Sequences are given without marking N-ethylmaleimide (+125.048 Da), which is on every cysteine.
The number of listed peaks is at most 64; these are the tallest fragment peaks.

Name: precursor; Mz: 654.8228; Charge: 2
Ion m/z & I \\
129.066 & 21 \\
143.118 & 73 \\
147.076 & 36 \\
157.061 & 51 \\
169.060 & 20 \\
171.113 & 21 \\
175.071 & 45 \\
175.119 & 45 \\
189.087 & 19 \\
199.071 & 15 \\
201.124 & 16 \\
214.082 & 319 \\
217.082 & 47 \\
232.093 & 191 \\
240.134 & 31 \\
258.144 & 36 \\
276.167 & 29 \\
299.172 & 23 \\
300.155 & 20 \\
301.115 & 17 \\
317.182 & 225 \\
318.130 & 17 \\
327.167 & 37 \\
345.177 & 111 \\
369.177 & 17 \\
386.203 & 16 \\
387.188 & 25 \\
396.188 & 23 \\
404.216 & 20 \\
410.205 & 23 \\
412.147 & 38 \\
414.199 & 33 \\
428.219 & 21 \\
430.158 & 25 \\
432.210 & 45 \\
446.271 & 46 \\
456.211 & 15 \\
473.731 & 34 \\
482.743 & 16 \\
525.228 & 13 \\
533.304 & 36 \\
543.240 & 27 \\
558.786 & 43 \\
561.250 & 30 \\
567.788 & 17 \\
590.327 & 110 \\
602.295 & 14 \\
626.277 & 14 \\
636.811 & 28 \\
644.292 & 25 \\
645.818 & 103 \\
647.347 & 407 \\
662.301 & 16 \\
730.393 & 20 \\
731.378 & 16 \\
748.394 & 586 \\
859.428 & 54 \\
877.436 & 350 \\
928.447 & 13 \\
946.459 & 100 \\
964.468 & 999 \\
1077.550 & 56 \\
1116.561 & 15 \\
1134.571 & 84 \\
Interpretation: SSGLSETGGSGLTR
Probability correct: 99%
Next best: nothing close
Formula: C51H89N17O23
Monoisotopic mass: 1307.6317 Da
Precursor mass error: -0.5 ppm
Cleavages seen: 11 of 13
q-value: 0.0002
Observed mass: 1307.631 Da
Residues whose order the peaks leave open: G11-L12
Peak annotations: 175.12 = y1, 276.17 = y2, 446.27 = y4, 533.30 = y5, 590.33 = y6, 647.35 = y7, 748.39 = y8, 877.44 = y9, 964.47 = y10, 482.74 = y10++, 1077.55 = y11, 1134.57 = y12, 567.79 = y12++, 175.07 = b2, 232.09 = b3, 345.18 = b4, 432.21 = b5, 561.25 = b6, 662.30 = b7, 730.39 = y8-H2O, 859.43 = y9-H2O, 946.46 = y10-H2O, 473.73 = y10-H2O++, 1116.56 = y12-H2O, 558.79 = y12-H2O++, 602.30 = y13-H2O++, 157.06 = b2-H2O, 214.08 = b3-H2O, 327.17 = b4-H2O, 414.20 = b5-H2O, 543.24 = b6-H2O, 644.29 = b7-H2O, 147.08 = a2, 317.18 = a4, 404.22 = a5, 645.82 = parent-H2O++, 143.12 = int GL-CO, 171.11 = int GL, 189.09 = int SE-CO, 199.07 = int SE-H2O, 201.12 = int LS, 217.08 = int SE, 240.13 = int SGL-H2O, 258.14 = int SGL, 318.13 = int SET, 387.19 = int GLSE

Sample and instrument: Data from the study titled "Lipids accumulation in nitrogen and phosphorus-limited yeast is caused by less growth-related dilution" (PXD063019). The study covers Yarrowia lipolytica and Rhodotorula toruloides. Recorded for this sample: strain: IFO0880; material: cells; method: label-free data-dependent acquisition, Orbitrap Fusion Lumos. The proteins had been digested by trypsin. Fragmentation method: HCD.